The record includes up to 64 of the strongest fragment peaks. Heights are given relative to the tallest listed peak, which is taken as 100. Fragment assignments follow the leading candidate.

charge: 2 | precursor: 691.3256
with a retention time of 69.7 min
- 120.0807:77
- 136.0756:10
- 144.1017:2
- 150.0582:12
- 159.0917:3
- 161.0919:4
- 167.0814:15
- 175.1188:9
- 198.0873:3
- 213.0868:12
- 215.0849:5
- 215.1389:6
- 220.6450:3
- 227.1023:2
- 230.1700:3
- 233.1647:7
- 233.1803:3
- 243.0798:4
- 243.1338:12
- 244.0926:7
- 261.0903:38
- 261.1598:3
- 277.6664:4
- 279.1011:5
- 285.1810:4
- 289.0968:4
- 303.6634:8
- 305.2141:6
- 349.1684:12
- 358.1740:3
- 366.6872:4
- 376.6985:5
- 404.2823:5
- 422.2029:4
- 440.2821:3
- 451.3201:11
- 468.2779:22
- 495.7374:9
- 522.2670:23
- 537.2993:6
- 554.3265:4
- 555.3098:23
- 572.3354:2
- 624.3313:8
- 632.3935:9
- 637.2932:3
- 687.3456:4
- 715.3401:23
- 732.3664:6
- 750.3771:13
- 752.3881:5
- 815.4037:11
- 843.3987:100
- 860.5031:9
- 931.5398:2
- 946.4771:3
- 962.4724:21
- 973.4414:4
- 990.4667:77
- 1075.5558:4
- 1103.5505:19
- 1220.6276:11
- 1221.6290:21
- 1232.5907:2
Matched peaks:
imm F 120.0807
imm Y 136.0756
y1 150.0582
int. IE-CO 215.1389
int. FI-CO 233.1647
int. IE 243.1338
y2-H2O 261.0903
int. FI 261.1598
y2 279.1011
int. C(cam)Q 289.0968
cleaved tag 305.2141
a1 440.2821
b1 468.2779
b2-H2O 537.2993
b2 555.3098
a3 687.3456
b3 715.3401
a4 815.4037
b4 843.3987
a5 962.4724
b5-NH3 973.4414
b5 990.4667
a6 1075.5558
b6 1103.5505
b7 1232.5907
Peptide: (tmtpro)-YSC(cam)QFIEM (confidence 99%)
PTMs: a TMTpro tag on the N-terminus and carbamidomethylation on C3; Elemental formula: C55[13C]7H93N11[15N]2O18S2; Precursor mass error: -0.9 ppm; Intensity explained: 65%; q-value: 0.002; Source protein: ATP-citrate synthase (Acly, Q91V92); Residues: 875-882; Protein's organism: Mus musculus; Neutral mass: 1380.637 Da; Specificity: one end was not made by the enzyme; Residues the ladder does not order: none

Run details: Species sampled: Mus musculus. Sample details: extract: streptavidin-enriched biotinylated proteins; fraction: fraction 4. The enzyme used for digestion was trypsin. Peptides were fragmented with HCD.